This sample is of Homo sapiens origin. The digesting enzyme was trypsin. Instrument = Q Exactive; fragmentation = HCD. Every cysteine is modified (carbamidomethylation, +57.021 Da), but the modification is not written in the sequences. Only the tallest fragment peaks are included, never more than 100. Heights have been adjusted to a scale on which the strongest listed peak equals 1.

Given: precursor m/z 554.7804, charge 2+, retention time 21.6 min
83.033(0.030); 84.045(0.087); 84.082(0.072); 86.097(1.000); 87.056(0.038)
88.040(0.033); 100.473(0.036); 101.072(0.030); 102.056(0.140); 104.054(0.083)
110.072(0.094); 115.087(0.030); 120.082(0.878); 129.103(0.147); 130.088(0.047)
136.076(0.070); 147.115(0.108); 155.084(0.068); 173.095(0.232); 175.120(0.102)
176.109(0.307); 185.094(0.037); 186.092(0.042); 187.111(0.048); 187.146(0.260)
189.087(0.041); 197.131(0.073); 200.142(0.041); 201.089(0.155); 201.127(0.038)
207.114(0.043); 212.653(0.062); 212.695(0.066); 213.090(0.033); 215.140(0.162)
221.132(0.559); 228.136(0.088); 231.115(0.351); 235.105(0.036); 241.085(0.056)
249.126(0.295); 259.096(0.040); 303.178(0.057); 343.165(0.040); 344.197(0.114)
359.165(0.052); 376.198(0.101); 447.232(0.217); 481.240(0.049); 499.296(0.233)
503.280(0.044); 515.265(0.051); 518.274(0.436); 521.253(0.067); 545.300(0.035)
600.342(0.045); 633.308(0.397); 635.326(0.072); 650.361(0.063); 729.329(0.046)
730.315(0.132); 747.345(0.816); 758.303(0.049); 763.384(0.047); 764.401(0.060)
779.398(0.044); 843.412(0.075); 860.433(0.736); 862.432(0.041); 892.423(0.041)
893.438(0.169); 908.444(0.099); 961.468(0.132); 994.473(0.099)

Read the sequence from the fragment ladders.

With a charge of 2+, the precursor at m/z 554.7804 amounts to 1107.546 Da as a neutral molecule.

y ladder, read from the C-terminal end, beginning with water plus a proton (19.018):
y1 175.120: +156.102 = R
y3 376.198: +201.078 = possibly N + S
y4 447.232: +71.034 = A
y5 518.274: +71.042 = A
y6 633.308: +115.034 = D
y7 747.345: +114.037 = N
y8 860.433: +113.088 = L/I
y9 961.468: +101.035 = T
Interval from the last y ion to the full peptide (MH+): 147.09 = F

Putting the steps together: FTLNDAA[gap 201.078]R. This is not a full sequence. Each L may be isoleucine.

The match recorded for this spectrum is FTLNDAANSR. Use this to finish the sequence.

- NS: calculated 201.075, observed 201.078
Its calculated mass is 1107.531 Da, and the precursor gives 1107.546.

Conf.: 99%
Peak identities: imm(L/I) at 86.097 | imm(N) at 87.056 | imm(D) at 88.040 | imm(F) at 120.082 | y1 at 175.120 | internal TL-CO at 187.146 | internal TL-H2O at 197.131 | internal LN-CO at 200.142 | internal TL at 215.140 | a2 at 221.132 | internal LN at 228.136 | b2-H2O at 231.115 | b2 at 249.126 | internal LND at 343.165 | b3-H2O at 344.197 | y3-NH3 at 359.165 | y3 at 376.198 | y4 at 447.232 | y9^2 at 481.240 | y5 at 518.274 | y6 at 633.308 | y7-H2O at 729.329 | y7-NH3 at 730.315 | y7 at 747.345 | y8-NH3 at 843.412 | y8 at 860.433 | y9 at 961.468